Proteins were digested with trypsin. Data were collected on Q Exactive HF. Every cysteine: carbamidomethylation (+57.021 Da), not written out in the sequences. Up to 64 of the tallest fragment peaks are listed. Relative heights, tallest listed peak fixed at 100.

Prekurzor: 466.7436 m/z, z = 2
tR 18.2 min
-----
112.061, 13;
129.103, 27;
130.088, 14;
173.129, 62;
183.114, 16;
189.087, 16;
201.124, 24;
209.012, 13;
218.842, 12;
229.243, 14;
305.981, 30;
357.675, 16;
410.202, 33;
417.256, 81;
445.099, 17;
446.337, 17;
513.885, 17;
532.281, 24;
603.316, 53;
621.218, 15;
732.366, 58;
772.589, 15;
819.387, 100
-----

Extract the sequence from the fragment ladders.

With a charge of 2+, the precursor at m/z 466.7436 amounts to 931.473 Da as a neutral molecule.

We read the y series from the C-terminus, starting from water plus a proton (19.018):
y ion 417.256: +398.238 = unidentified residues
y ion 532.281: +115.025 = D
y ion 603.316: +71.035 = A
y ion 732.366: +129.050 = E
y ion 819.387: +87.021 = S
Final y -> MH+: 113.09 = L/I

These steps get as far as LSEAD{398.238}, leaving the gaps open. L is written for L/I.

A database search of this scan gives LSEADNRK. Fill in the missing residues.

- NRK: calculated 398.239, observed 398.238
The peptide's calculated mass is 931.472 Da.

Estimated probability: 0.99
Interpreted peaks:
y7 819.387
y3 417.256
a2 173.129
y6 732.366
y5 603.316
y7 2+ 410.202
y1-H2O 129.103
y4 532.281
b2 201.124
b2-H2O 183.114
y6-H2O 2+ 357.675
y1-NH3 130.088